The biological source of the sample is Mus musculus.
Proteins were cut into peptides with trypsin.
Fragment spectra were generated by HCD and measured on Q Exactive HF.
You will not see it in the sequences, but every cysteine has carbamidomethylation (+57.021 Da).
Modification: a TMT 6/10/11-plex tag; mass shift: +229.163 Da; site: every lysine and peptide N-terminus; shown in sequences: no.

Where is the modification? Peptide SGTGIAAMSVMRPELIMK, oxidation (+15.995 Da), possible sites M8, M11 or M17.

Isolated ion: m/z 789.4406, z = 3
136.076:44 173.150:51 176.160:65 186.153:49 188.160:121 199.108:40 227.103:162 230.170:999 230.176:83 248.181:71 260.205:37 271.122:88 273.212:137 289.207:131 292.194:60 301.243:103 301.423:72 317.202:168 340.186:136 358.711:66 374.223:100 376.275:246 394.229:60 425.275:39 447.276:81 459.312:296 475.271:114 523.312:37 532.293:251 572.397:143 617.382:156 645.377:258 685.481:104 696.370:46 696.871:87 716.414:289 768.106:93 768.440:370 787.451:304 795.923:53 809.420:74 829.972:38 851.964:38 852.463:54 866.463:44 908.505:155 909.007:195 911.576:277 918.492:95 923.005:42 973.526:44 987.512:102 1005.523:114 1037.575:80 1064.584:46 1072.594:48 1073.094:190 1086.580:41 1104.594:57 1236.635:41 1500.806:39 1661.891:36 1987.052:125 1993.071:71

Putting the modification on M17 matches y2 at 523.312, b12^2+ at 696.370 and b14^2+ at 809.420; putting it on M11 does not. There is a fit between b14^2+ at 809.420, b8 at 918.492 and b9 at 1005.523 and M17, and none between b14^2+ at 809.420, b8 at 918.492 and b9 at 1005.523 and M8. Result: site M17, SGTGIAAMSVMRPELIM[Oxidation]K.

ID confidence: 0.99
Peak assignments:
whole tag	230.170
a1	289.207
b1	317.202
internal PEL	340.186
b2	374.223
y1	376.275
a3	447.276
y2-CH4SO	459.312
b3	475.271
y2	523.312
b4	532.293
y3-CH4SO	572.397
a5	617.382
b5	645.377
y4-CH4SO	685.481
b12^2+	696.370
b6	716.414
precursor-CH4SO^3+	768.106
b7	787.451
b14^2+	809.420
y13-H2O^2+	852.463
y14-H2O^2+	909.007
y6-CH4SO	911.576
b8	918.492
b9-H2O	987.512
b9	1005.523
b10-H2O	1086.580
b10	1104.594
y16	1993.071